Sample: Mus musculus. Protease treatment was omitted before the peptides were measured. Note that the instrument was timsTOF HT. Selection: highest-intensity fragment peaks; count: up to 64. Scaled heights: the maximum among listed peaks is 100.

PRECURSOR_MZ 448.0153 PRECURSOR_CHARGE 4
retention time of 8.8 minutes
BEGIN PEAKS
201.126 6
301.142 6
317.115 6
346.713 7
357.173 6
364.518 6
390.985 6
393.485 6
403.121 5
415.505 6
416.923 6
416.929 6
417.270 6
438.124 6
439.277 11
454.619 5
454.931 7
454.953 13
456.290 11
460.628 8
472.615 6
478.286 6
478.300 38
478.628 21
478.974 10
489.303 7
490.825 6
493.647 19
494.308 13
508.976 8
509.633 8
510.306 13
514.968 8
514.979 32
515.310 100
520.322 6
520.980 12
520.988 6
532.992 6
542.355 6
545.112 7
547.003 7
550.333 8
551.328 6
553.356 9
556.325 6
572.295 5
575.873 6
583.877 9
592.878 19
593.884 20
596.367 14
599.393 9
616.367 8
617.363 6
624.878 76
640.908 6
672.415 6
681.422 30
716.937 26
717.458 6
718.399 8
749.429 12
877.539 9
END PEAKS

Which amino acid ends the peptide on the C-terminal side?
Methionine, written M.

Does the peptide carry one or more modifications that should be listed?
Yes. To be listed: oxidation on M16.

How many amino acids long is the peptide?
Number of residues: 16.

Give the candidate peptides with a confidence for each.
- DLQALGSKVKAQKKKM[Oxidation] [99%]

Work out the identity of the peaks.
y4 at 550.333; y6 at 749.429; y7 at 877.539; y10 2+ at 596.367; y11 2+ at 624.878; y11 3+ at 416.923; y12 2+ at 681.422; y12 3+ at 454.619; y13 2+ at 716.937; y13 3+ at 478.300; y14 3+ at 520.980; y14 4+ at 390.985; b3 at 357.173; b11 2+ at 556.325; y11-CH4SO 2+ at 592.878; y11-NH3 2+ at 616.367; y12-H2O 2+ at 672.415; a2 at 201.126